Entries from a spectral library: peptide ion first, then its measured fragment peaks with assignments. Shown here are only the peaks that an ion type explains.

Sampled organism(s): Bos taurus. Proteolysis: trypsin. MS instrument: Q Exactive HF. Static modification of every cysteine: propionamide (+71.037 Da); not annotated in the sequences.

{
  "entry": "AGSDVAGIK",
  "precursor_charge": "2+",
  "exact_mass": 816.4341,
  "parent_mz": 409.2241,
  "peak_list": [[60.045,15,"imm S"],[72.081,60,"imm V"],[84.081,30,"imm K-17"],[86.097,100,"imm L/I"],[88.040,8,"imm D"],[101.071,39,"a2"],[129.066,70,"b2"],[129.102,55,"y1-18"],[130.086,18,"y1-17"],[147.113,46,"y1"],[216.099,9,"b3"],[317.218,20,"y3"],[336.189,9,"y7-18^2"],[364.701,30,"y8-18^2"],[388.254,34,"y4"],[400.219,17,"parent-18^2"],[487.323,23,"y5"],[602.347,16,"y6"],[671.330,7,"b8"],[689.382,29,"y7"],[746.409,37,"y8"]]
}
Assignment confidence: 99%